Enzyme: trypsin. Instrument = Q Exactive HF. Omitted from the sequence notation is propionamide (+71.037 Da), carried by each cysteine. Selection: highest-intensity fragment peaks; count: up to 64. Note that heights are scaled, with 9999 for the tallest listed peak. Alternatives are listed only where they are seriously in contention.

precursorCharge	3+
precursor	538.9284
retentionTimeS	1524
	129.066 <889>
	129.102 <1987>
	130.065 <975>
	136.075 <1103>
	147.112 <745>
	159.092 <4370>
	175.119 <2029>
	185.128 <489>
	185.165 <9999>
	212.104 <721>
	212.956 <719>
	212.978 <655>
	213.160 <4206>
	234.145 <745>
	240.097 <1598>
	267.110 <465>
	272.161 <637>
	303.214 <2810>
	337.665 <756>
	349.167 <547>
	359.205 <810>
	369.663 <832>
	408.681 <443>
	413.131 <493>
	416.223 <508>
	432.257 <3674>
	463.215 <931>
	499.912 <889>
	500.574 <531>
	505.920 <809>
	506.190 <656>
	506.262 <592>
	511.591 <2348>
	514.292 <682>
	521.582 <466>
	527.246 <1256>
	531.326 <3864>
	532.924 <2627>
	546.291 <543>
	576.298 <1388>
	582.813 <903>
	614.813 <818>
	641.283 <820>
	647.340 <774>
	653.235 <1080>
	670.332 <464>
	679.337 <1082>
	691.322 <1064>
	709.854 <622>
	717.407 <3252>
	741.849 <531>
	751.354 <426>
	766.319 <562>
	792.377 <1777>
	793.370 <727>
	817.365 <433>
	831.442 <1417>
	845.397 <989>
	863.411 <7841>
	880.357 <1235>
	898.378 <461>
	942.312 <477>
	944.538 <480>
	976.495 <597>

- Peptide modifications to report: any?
  Yes, it is modified: oxidation on M5.

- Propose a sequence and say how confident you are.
  EQEHM(+15.99)INWVEKR (0.99)

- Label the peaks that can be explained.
  W immonium (159.092); y4 (531.326); y3 (432.257); y5 (717.407); y2 (303.214); precursor-H2O³⁺ (532.924); y1 (175.119); b2-H2O (240.097); y6 (831.442); b7-H2O (880.357); y10²⁺ (679.337); b5-H2O (653.235); y9²⁺ (614.813); y5²⁺ (359.205); y10-CH4SO²⁺ (647.340); y4-NH3 (514.292); b4-H2O (506.190); b6-H2O (766.319); y8²⁺ (546.291); y6²⁺ (416.223); y7 (944.538); y10-H2O²⁺ (670.332); b7 (898.378)
Likely co-fragmented peptide: VIATDINDSK (2+, m/z 538.28): y1 (147.112); b2 (213.160); y2 (234.145); y4 (463.215); y5 (576.298); y6 (691.322); y7 (792.377); y8 (863.411); y9 (976.495)